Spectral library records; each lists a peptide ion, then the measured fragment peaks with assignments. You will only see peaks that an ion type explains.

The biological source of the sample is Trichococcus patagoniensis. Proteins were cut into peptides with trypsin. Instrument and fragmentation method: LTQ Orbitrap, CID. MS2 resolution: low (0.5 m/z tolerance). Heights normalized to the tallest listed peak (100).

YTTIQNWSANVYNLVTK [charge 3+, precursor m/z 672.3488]
475.7 | 17 <y8 2+>,
554.7 | 19 <y10 2+>,
574.3 | 17 <y5>,
590.2 | 22 <b10 2+ or b5-NH3>,
639.6 | 77 <b11 2+>,
695.9 | 28 <y12-H2O 2+>,
705.3 | 22 <y12 2+>,
721.8 | 22 <b12 2+>,
737.3 | 100 <y6>,
738.3 | 25 <y6 M+1>,
769.0 | 18 <y13 2+>,
835.4 | 43 <b14 2+>,
876.3 | 28 <y15 2+>,
884.5 | 50 <b15 2+>,
890.4 | 28 <b7-NH3>,
1108.4 | 22 <y10>,
1278.5 | 23 <b11>
Posterior probability: 0.99

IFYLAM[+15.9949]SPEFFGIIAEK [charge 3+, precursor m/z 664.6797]
347.2 | 17 <y3>,
424.2 | 16 <b3>,
460.4 | 28 <y4>,
461.3 | 41 <b8-H2O 2+>,
576.0 | 23 <y10 2+>,
630.2 | 100 <y6>,
693.0 | 57 <y12 2+>,
728.6 | 33 <y13 2+>,
777.4 | 36 <y7>,
866.3 | 49 <y15 2+>,
931.2 | 24 <y16-H2O 2+ or y16-NH3 2+>,
1237.5 | 59 <y11>
Posterior probability: 0.99